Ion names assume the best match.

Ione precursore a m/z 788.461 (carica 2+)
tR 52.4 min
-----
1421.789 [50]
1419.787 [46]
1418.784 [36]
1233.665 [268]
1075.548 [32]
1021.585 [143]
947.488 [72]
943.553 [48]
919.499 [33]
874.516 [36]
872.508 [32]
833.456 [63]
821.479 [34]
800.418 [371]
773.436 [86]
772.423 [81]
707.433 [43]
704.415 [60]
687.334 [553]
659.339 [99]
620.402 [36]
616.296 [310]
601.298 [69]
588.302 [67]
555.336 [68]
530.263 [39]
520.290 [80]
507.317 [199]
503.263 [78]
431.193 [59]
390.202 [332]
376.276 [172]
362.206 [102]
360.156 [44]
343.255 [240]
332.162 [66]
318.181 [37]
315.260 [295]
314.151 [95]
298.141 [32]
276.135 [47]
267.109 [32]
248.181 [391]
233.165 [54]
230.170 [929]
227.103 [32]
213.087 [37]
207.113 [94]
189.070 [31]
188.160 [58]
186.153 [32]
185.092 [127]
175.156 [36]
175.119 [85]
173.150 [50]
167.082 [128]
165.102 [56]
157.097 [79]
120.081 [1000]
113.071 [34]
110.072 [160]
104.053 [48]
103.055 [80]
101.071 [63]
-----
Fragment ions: 120.081 -> imm(F) | 175.119 -> y(1) | 230.170 -> intact tag | 315.260 -> a(1) | 318.181 -> internal FAV | 343.255 -> b(1) | 360.156 -> internal PDF | 431.193 -> internal PDFA | 503.263 -> y(4)-NH3 | 520.290 -> y(4) | 530.263 -> internal PDFAV | 555.336 -> b(3) | 601.298 -> internal PDFAVA | 704.415 -> y(6) | 773.436 -> b(5) | 872.508 -> b(6) | 874.516 -> y(8) | 943.553 -> b(7) | 1021.585 -> y(9) | 1233.665 -> y(11)
Plausible peptides: {"(tmt)-IPDFAVAIPTFR": "firm"}
Theoretical neutral mass: 1574.9024 Da
Explained intensity: 45%
Protein match: Collagen alpha-3(VI) chain (COL6A3, P12111)
Location: 1181-1192
Measured neutral mass: 1574.907 Da
Residues whose order the peaks leave open: P2-D3, P9-F11

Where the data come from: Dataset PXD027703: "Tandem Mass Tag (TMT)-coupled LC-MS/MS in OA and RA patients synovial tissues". Derived from Homo sapiens. The sample: run type: fraction series; material: synovial tissue; mixed groups: rheumatoid arthritis pools and osteoarthritis pools; extract: high pH reversed-phase peptide fraction. The digest was prepared with trypsin. Instrument: Q Exactive; fragmentation: HCD.